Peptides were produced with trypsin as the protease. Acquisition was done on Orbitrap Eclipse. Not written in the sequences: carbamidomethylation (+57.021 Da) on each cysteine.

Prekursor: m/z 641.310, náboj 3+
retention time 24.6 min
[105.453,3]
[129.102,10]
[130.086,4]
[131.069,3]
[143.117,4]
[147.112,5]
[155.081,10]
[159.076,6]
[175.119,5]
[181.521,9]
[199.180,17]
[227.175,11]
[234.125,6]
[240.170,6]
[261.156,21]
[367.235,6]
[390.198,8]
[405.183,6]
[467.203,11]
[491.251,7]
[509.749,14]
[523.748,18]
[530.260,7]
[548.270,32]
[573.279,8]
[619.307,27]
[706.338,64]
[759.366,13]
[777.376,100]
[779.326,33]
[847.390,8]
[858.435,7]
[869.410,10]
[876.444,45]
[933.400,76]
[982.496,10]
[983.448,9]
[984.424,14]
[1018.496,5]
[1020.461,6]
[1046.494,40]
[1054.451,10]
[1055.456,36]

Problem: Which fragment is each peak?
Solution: 147.112 is y1, 261.156 is y3, 390.198 is y4, 491.251 is y5, 548.270 is y6, 619.307 is y7, 706.338 is y8, 777.376 is y9, 876.444 is y10, 759.366 is y17^2, 405.183 is b3, 779.326 is b7, 933.400 is b9, 467.203 is b9^2, 1046.494 is b10, 523.748 is b10^2, 573.279 is b11^2, 129.102 is y1-18, 130.086 is y1-17, 530.260 is y6-18, 858.435 is y10-18, 1018.496 is a10, 155.081 is internal-PG, 159.076 is internal-AS, 367.235 is internal-PGLV

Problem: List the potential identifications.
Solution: M[Oxidation]KEATSDPGLVASAGTEGGK - high, 99%

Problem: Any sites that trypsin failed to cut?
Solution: Cleavage did not occur after K2; the total is 1.